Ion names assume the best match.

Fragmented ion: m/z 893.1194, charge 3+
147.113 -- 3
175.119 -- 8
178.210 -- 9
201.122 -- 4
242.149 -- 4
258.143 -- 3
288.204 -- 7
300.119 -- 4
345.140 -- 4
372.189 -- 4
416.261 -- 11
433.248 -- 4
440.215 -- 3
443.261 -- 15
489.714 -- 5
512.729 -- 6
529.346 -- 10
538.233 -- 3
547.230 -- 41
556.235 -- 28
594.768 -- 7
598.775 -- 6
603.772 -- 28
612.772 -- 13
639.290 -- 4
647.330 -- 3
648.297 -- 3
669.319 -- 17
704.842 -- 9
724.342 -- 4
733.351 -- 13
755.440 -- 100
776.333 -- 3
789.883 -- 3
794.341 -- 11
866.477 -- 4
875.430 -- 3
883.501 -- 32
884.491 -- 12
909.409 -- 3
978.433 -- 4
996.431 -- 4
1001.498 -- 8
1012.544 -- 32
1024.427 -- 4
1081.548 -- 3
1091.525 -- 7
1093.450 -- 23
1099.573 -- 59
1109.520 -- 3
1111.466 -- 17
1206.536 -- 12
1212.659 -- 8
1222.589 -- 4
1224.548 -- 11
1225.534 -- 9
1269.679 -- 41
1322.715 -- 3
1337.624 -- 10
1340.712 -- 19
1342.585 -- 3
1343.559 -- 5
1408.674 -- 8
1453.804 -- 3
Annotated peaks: y6 755.440; y9 1099.573; y11 1269.679; b11-H2O^2+ 547.230; y7 883.501; y8 1012.544; b12-H2O^2+ 603.772; b11^2+ 556.235; b11-H2O 1093.450; y12 1340.712; b13^2+ 669.319; b11 1111.466; b15^2+ 733.351; b12^2+ 612.772; y7 13C 884.491; b12-H2O 1206.536; b12 1224.548; y3 416.261; b8 794.341; b13 1337.624; y4 529.346; b14^2+ 704.842; b12 13C 1225.534; y1 175.119; b14 1408.674; y10 1212.659; y2 288.204; b10^2+ 512.729; internal LQ 242.149; b15-H2O^2+ 724.342; b10 1024.427; a10 996.431; internal SEQ 345.140; y7-H2O^2+ 433.248; y7-NH3 866.477; internal VT 201.122; b8-H2O 776.333; y13 1453.804; y9-H2O 1081.548; y12-H2O 1322.715; internal GLS 258.143; b16^2+ 789.883
Possible sequences: {"DPGNHSSVTESILAGLSEQPELQLR": "99%"}
PTMs: none; Molecular formula: C113H185N33O42; Mass error: +0.3 ppm; Matched intensity: 86%; Backbone bonds with an ion: 15 of 24; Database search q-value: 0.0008; Observed mass: 2676.336 Da; Residues the ladder does not order: D1-V8, T9-E10, P20-E21

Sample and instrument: Sample details: run type: standard; material: synthetic tryptic peptide pool. Instrument: Orbitrap Fusion ETD, HCD. The sample consists of synthetic peptides.